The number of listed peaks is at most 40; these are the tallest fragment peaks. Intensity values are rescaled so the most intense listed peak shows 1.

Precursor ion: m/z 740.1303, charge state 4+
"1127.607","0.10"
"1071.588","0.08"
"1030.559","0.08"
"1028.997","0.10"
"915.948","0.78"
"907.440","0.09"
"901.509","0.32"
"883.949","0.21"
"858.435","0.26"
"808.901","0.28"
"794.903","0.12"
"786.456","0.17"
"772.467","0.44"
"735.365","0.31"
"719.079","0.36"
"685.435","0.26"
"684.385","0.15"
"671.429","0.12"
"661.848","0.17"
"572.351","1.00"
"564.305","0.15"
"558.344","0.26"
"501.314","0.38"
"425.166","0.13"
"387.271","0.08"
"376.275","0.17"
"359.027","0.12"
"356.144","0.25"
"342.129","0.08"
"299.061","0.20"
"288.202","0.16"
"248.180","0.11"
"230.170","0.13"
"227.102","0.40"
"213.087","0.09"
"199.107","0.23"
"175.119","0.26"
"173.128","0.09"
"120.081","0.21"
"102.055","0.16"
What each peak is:
y1+ +R	175.12
y2+ +L	288.20
y3+ +V	387.27
y4+ +N	501.31
y5+ +A	572.35
y6+ +L	685.44
y7+ +S	772.47
y8+ +E	901.51
y9+ +E	1030.56
y10+ +P	1127.61
y10++	564.31
b3+ +(+229.16)-TLN	558.34
b4+ +I	671.43
b5+ +N(+0.98)	786.46
b8+ +GVE	1071.59
b10++ +HN	661.85
b11++ +M(+15.99)	735.37
b12++ +F	808.90
b13++ +V	858.44
b14++ +D	915.95
b16++ +PE	1029.00
b14-NH3++	907.44
internal-PE-CO	199.11
internal-DP	213.09
internal-PE	227.10
internal-DPE	342.13
internal-PEE	356.14
immonium E	102.06
immonium F	120.08
whole tag	230.17
Proposed peptide: (+229.16)-TLNIN(+0.98)GVEHNM(+15.99)FVDPEESLANVLR (confident)
Chemical formula: C125[13C]4H206N33[15N]O43S
Order taken from the database: T1-N3, G6-E8, H9-N10

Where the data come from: Sample source (organism): Oceanidesulfovibrio marinus. Conditions of this sample: run type: fraction series; strain: CS1; material: cells. Digestion of the proteins employed trypsin. Fragment spectra were generated by HCD and measured on Q Exactive Plus.